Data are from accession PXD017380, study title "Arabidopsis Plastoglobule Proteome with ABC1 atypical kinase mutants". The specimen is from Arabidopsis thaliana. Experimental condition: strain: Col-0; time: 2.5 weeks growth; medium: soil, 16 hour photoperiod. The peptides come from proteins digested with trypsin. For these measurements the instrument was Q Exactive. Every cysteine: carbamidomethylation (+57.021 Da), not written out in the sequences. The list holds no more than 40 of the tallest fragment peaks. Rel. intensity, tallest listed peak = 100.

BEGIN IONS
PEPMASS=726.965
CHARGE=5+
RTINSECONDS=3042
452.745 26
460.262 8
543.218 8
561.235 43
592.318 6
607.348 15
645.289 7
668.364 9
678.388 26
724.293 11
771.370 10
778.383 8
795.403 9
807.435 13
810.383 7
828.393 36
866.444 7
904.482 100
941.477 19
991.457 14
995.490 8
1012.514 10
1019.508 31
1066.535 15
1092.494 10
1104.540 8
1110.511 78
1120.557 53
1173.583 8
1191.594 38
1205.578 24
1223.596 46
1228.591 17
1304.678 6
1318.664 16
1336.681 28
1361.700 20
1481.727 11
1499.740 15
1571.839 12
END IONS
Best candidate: VAGNGPLGEAEDLLYPGGSFDPLGLATDPEAFAELK
Reliability: probable
Theoretical neutral mass: 3629.7777 Da | Explained intensity: 81% | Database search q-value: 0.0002
Peaks accounted for: {"y8(2+)": 452.745, "internal-PGGSFD": 561.235, "y5": 607.348, "internal-PEAFAE": 645.289, "y6": 678.388, "b9-NH3": 778.383, "b9": 795.403, "y7": 807.435, "b10": 866.444, "y8": 904.482, "b11": 995.490, "y9": 1019.508, "y21(2+)": 1066.535, "b12-H2O": 1092.494, "b12": 1110.511, "y10": 1120.557, "y11-H2O": 1173.583, "y11": 1191.594, "b13-H2O": 1205.578, "b13": 1223.596, "y12": 1304.678, "y25(2+)": 1318.664, "b14": 1336.681, "y13": 1361.700, "b15-H2O": 1481.727, "b15": 1499.740, "y15": 1571.839}